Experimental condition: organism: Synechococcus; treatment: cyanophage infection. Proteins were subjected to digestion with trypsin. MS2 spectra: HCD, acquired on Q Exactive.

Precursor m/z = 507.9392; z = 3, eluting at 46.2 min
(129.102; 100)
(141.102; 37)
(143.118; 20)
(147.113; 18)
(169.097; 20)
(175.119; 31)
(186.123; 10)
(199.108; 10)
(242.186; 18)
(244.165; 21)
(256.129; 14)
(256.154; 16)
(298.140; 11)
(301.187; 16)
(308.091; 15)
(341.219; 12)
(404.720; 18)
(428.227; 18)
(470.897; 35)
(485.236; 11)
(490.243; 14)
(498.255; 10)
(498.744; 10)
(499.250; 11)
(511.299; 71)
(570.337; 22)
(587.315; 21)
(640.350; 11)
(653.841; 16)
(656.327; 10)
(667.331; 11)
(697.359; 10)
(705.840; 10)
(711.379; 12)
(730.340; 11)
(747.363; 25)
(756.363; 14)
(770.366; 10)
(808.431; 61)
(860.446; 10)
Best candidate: KSPD[Carbamidomethyl]TKPAEPAAPR
Est. probability: 0.65
Could also be: KSPDTK[Carbamidomethyl]PAEPAAPR (0.05)
Too few site-determining ions to place the modification firmly.
Neutral mass: 1520.796 Da
Peak assignments (best match): y1 = 175.119, b2-NH3 = 199.108, y5²⁺ = 256.154, internal PAE = 298.140, y8²⁺ = 404.720, b4 = 485.236, internal PD[Carbamidomethyl]TK = 499.250, y5 = 511.299, y12²⁺ = 653.841, y13²⁺ = 697.359, y7 = 711.379, y8 = 808.431